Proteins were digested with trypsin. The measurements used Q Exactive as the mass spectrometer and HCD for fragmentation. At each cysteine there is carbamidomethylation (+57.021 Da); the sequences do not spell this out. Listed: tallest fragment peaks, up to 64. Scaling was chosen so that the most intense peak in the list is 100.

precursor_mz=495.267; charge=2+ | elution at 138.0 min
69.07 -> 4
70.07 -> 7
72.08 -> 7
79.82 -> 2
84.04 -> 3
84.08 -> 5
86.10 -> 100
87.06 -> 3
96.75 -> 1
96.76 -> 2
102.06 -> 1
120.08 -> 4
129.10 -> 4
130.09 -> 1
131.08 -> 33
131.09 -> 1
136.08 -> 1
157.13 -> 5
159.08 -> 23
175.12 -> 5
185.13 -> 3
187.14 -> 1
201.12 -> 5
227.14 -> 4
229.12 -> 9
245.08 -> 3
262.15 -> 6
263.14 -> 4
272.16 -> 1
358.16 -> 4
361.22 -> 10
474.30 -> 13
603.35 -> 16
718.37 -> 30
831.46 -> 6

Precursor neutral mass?
A neutral mass of 988.519 Da follows from (m/z − 1.00728) × 2.

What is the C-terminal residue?
It is arginine (R).

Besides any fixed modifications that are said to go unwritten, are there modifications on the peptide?
None.

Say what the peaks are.
175.12 = y1, 262.15 = y2, 361.22 = y3, 474.30 = y4, 603.35 = y5, 718.37 = y6, 831.46 = y7, 159.08 = b2, 272.16 = b3, 131.08 = a2, 157.13 = int. AI-CO, 185.13 = int. AI, 201.12 = int. ID-CO, 229.12 = int. ID, 245.08 = int. DE, 358.16 = int. IDE, 72.08 = immonium V, 84.04 = immonium E-H2O, 86.10 = immonium L/I, 102.06 = immonium E

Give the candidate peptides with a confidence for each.
SAIDEIVSR
Probability: 0.99
Close rivals: none

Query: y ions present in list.
y1, y2, y3, y4, y5, y6 and y7.

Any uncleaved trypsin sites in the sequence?
Zero missed sites.

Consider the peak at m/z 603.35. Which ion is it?
The ion at m/z 603.35 is y5, corresponding to the last 5 residues (EIVSR), charge 1+.